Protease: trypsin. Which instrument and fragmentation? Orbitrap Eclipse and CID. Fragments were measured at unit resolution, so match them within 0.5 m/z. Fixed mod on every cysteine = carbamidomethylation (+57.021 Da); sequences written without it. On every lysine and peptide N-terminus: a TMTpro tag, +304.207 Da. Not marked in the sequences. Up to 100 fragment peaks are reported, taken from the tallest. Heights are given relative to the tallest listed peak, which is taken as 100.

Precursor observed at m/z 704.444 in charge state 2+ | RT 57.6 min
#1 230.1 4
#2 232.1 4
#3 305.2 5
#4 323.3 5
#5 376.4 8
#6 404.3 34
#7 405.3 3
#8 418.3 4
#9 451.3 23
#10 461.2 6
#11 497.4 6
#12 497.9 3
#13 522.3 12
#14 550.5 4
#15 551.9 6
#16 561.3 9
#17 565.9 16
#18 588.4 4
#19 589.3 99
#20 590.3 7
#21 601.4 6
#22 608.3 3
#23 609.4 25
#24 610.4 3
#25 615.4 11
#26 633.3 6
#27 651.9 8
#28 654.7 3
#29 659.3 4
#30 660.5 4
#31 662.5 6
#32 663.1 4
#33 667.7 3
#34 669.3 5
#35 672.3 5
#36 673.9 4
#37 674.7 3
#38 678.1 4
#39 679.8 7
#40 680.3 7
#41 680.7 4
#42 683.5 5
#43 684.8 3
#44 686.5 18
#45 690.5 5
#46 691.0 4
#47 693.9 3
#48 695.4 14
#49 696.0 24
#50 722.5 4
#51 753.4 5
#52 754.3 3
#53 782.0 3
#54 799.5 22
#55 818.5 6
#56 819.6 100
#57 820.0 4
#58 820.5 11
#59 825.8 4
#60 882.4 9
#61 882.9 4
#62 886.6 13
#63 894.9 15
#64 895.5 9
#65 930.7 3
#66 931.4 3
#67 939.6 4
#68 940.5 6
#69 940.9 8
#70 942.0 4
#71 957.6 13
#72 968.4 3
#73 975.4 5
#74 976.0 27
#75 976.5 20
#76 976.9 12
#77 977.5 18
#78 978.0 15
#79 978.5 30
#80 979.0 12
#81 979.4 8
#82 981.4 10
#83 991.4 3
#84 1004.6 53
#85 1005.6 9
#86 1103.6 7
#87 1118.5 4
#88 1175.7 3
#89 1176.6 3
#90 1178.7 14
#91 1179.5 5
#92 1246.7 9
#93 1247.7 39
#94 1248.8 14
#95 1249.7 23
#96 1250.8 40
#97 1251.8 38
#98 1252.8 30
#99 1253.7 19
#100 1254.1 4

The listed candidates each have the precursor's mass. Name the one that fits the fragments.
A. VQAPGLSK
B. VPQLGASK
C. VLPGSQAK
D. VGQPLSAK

VGQPLSAK (D).

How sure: 0.99
Matched peaks:
y5	819.6
b3	589.3
y7	1004.6
b1	404.3
y3	609.4
y1	451.3
b5	799.5
b4	686.5
prec-H2O 2+	695.4
b6	886.6
b7	957.6
y2	522.3
a3	561.3
y7 13C	1005.6
a1	376.4
b3 13C	590.3
b2	461.2
b7-NH3	940.5
y4	722.5
b7-H2O	939.6
y6-NH3	930.7
y3 13C	610.4
b1 13C	405.3